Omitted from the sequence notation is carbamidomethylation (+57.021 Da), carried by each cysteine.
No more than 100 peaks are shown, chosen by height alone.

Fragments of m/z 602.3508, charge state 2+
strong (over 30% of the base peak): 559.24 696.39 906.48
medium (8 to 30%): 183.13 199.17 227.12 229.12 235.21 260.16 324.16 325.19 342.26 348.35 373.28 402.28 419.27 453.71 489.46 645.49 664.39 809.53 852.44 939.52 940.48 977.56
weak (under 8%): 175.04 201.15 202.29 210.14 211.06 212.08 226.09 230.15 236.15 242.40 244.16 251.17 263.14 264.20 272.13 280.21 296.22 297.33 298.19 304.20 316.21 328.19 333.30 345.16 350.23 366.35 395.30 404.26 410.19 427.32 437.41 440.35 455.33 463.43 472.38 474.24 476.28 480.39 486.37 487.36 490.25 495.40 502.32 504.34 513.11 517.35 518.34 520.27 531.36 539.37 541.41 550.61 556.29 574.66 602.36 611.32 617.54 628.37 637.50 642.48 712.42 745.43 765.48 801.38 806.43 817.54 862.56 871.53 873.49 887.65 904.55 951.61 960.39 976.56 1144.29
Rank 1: LLAPLHPESAR, probability 0.99
PTMs: none
Calculated mass: 1202.6772 Da
Share of listed intensity explained: 45%
Bond coverage: 6 of 10
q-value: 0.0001
Peak assignments: 333.30 y3+, 559.24 y5+, 696.39 y6+, 809.53 y7+, 906.48 y8+, 453.71 y8++, 977.56 y9+, 489.46 y9++, 227.12 b2+, 395.30 b4+, 645.49 b6+, 871.53 b8+, 229.12 y2-NH3+, 316.21 y3-NH3+, 541.41 y5-H2O+, 940.48 b9-H2O+, 199.17 a2+

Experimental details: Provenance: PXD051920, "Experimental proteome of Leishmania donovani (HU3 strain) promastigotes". Biological source: Leishmania donovani. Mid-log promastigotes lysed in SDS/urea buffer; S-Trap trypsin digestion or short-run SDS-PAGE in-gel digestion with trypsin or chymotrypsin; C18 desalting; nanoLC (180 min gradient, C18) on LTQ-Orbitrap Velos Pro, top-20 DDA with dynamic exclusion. Experimental condition: strain: HU3; material: promastigote cells; time: mid-logarithmic growth phase; medium: RPMI with 10% fetal bovine serum and hemin. Peptides were generated by digestion with trypsin. MS/MS acquired on LTQ Orbitrap Velos. Fragment m/z values are accurate only to about 0.5.